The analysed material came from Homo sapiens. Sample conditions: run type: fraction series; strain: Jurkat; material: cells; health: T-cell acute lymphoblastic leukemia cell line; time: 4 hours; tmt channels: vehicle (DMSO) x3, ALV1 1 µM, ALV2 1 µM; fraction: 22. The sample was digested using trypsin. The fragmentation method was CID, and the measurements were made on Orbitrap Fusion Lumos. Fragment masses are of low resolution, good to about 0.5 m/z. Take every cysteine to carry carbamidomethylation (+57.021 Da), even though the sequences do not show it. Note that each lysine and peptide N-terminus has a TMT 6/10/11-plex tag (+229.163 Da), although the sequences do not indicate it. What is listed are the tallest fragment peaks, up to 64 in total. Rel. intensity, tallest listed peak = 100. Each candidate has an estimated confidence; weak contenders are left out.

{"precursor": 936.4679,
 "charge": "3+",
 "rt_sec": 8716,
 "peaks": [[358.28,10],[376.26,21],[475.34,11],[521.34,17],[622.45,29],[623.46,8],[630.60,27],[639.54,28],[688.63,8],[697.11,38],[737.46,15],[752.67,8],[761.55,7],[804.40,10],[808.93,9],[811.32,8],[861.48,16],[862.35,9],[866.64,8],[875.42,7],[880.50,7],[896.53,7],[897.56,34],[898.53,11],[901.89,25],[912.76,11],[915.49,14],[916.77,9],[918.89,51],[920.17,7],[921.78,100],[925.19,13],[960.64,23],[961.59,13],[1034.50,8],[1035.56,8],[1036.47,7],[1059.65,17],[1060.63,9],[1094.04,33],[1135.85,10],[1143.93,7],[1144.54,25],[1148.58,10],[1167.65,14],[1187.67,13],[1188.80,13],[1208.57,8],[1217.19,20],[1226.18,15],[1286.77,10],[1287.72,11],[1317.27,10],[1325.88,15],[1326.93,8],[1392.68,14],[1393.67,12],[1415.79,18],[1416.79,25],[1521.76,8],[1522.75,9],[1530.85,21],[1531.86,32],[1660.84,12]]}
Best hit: QYPWGVVQVEN(+0.98)ENHCDFVK (95%)
Modifications: deamidation on N11
Matched intensity: 47%
Bond coverage: 17 of 18
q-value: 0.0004
Fragment annotation: b1 358.28, y1 376.26, y2 475.34, b2 521.34, y3 622.45, y3 13C 623.46, y8(2+) 639.54, y9(2+) 697.11, y4 737.46, y10(2+) 761.55, b4 804.40, b5 861.48, b5 13C 862.35, y5-NH3 880.50, y5 897.56, y5 13C 898.53, y13-H2O(2+) 915.49, b6 960.64, b6 13C 961.59, y6 1034.50, b7 1059.65, b7 13C 1060.63, y17(2+) 1144.54, y7 1148.58, b8 1187.67, b9 1286.77, y9 1392.68, y9 13C 1393.67, b10 1415.79, y10 1521.76, y10 13C 1522.75, b11 1530.85